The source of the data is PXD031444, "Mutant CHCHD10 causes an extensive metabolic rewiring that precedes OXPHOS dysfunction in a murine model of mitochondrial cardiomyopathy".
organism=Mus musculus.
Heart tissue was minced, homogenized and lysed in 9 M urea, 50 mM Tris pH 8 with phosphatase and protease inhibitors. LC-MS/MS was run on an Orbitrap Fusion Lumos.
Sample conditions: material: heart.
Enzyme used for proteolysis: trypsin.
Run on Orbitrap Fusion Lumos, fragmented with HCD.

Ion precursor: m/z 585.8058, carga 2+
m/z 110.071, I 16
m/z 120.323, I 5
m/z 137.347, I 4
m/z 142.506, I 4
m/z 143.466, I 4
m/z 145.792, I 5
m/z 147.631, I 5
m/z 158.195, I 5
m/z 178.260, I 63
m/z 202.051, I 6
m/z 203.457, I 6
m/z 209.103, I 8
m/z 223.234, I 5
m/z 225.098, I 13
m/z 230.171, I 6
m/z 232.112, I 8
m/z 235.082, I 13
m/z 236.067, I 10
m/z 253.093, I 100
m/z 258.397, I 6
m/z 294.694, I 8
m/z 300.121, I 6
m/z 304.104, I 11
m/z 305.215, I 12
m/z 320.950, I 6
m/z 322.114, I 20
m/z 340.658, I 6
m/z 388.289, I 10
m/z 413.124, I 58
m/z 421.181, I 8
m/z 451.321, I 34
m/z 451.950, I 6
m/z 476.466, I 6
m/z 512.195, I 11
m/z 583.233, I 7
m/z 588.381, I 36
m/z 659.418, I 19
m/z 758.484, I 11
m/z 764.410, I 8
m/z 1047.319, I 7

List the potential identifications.
DHC[+57.0215]VAHK[+304.2071]
Chance of being right: 98%
Alternative assignments: nothing close

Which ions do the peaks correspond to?
| m/z | ion |
|---|---|
| 451.321 | y1 |
| 588.381 | y2 |
| 659.418 | y3 |
| 758.484 | y4 |
| 253.093 | b2 |
| 413.124 | b3 |
| 512.195 | b4 |
| 583.233 | b5 |
| 235.082 | b2-H2O |
| 225.098 | a2 |
| 209.103 | internal AH |
| 110.071 | imm(H) |
| 305.215 | cleaved tag |

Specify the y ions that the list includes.
y1, y2, y3 and y4.

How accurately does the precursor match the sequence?
From the calculated m/z, 585.8041, an error of +2.9 ppm follows.

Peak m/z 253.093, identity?
At m/z 253.093 the ion is b2, which denotes the first 2 residues (DH), charge 1+.

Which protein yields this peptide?
Cytochrome b-c1 complex subunit 6, mitochondrial (Uqcrh, P99028), residues 77 to 83.